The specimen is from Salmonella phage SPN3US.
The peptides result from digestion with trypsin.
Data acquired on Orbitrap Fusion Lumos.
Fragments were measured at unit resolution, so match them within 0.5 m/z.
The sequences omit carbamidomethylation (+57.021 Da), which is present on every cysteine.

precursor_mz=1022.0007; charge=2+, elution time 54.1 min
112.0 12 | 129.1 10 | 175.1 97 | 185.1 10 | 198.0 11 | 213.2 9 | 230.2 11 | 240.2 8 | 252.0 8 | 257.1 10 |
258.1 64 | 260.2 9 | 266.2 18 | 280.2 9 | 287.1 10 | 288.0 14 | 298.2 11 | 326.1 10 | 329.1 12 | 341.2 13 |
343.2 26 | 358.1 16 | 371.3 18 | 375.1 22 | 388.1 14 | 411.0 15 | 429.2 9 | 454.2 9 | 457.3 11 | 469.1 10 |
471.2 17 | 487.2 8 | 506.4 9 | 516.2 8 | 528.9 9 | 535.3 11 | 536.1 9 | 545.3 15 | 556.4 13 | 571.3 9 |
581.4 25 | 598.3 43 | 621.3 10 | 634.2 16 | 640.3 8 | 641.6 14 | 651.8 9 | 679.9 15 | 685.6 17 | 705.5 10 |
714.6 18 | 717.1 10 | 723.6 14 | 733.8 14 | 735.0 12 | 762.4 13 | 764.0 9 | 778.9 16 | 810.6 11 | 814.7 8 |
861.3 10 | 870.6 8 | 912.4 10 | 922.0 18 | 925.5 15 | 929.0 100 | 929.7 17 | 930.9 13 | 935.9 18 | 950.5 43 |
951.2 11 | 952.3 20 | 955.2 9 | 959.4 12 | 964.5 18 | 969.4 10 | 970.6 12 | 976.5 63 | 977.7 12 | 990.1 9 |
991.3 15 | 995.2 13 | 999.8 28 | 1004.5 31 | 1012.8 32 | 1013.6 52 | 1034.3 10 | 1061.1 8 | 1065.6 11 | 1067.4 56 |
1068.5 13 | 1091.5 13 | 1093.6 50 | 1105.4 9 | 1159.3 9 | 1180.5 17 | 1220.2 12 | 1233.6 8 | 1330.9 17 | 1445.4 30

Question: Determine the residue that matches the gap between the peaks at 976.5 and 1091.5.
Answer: The gap is 115.0, which matches aspartate (D), residue mass 115.0.

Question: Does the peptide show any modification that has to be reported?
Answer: No, none to report.

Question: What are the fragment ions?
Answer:
* 175.1 = y1
* 230.2 = a3
* 240.2 = b3-18
* 258.1 = b3
* 287.1 = y2-17
* 343.2 = a4
* 358.1 = y3-17
* 371.3 = b4
* 375.1 = y3
* 506.4 = y4
* 598.3 = b6
* 634.2 = y5
* 723.6 = y12(2+)
* 762.4 = y6
* 870.6 = b16(2+)
* 929.0 = y16(2+)
* 976.5 = y8
* 977.7 = y8 13C
* 1012.8 = parent-18(2+)
* 1067.4 = b10
* 1068.5 = b10 13C
* 1091.5 = y9
* 1180.5 = b11

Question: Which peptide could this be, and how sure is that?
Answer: GEAIARPQEDITQQMAER - 99%

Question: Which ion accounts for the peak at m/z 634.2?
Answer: That's y5 at m/z 634.2, in other words the last 5 residues (QMAER), charge 1+.

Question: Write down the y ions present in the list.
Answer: y1, y3, y4, y5, y6, y8, y9, y12 and y16.